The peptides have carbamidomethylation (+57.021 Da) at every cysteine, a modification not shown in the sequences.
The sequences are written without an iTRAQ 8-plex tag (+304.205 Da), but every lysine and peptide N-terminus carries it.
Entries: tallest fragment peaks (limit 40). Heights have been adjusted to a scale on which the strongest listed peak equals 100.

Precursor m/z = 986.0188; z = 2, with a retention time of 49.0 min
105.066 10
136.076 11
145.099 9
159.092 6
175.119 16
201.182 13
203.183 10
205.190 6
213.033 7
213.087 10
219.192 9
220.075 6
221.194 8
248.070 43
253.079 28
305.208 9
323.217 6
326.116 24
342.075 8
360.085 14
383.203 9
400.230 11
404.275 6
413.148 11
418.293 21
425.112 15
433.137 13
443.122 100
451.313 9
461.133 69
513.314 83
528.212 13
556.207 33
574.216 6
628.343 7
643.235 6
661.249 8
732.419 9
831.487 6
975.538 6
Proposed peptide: LGQEVYYWN(deam)LPQR
Reliability: 0.98
Chemical formula: C85[13C]7H135N22[15N]O25; Calculated monoisotopic mass: 1970.0205 Da; Precursor mass error: +1.3 ppm; Intensity explained: 26%; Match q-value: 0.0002; Source protein: Putative basement membrane-specific heparan sulfate proteoglycan core protein isoform X11 (C7M84_005268, A0A3R7SUV3); Residues: 60-72; Organism: Penaeus vannamei; Observed mass: 1970.023 Da; Residues whose order the peaks leave open: G2-E4, Y6-W8, P11-Q12
Assignments:
136.08,immonium Y
159.09,immonium W
175.12,y1
383.20,y3-NH3
400.23,y3
418.29,b1
513.31,y4
628.34,y5
732.42,b4
831.49,b5

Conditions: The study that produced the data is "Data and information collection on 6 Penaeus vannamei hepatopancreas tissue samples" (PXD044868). The sample was sourced from Penaeus vannamei. The sample: material: hepatopancreas; treatment: white spot syndrome virus infection; time: 12 h post infection. The proteins were cleaved with trypsin. The instrument was Q Exactive HF.